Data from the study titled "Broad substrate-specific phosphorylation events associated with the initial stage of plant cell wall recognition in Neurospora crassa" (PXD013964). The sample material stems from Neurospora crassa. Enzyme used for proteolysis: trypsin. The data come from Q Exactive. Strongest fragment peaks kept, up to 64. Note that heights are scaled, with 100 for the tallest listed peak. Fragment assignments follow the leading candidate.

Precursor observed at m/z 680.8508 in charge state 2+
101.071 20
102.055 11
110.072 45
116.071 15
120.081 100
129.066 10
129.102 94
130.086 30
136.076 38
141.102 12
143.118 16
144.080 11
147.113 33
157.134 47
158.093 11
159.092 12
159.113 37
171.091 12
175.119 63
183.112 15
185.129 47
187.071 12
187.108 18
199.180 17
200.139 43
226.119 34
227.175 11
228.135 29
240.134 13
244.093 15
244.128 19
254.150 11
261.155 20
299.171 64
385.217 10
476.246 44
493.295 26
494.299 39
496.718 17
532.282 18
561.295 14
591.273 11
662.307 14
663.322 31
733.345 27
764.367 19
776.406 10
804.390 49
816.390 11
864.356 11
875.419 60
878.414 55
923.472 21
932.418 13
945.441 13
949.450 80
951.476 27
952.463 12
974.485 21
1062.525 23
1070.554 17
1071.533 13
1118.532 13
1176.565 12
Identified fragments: 175.119: y1 +R | 532.282: y5 | 663.322: y6 +M | 764.367: y7 +T | 878.414: y8 +N | 949.450: y9 +A | 1062.525: y10 +I | 1176.565: y11 +N | 185.129: b2 +AL | 299.171: b3 +N | 158.093: y1-NH3 | 932.418: y9-NH3 | 157.134: a2 | 101.071: imm. Q
Top candidate: ALNIANTMAQASR (prob. 99%)
Calculated mass: 1359.6929 Da
Precursor mass error: -4.3 ppm
Share of listed intensity explained: 29%
Cleavages seen: 8 of 12
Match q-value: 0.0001
Source protein: Cleavage and polyadenylation specificity factor subunit 2 (NCU06869, V5IKS7)
Residues: 548-560
Protein's organism: Neurospora crassa
Order not shown by the fragments: A1-L2, A9-S12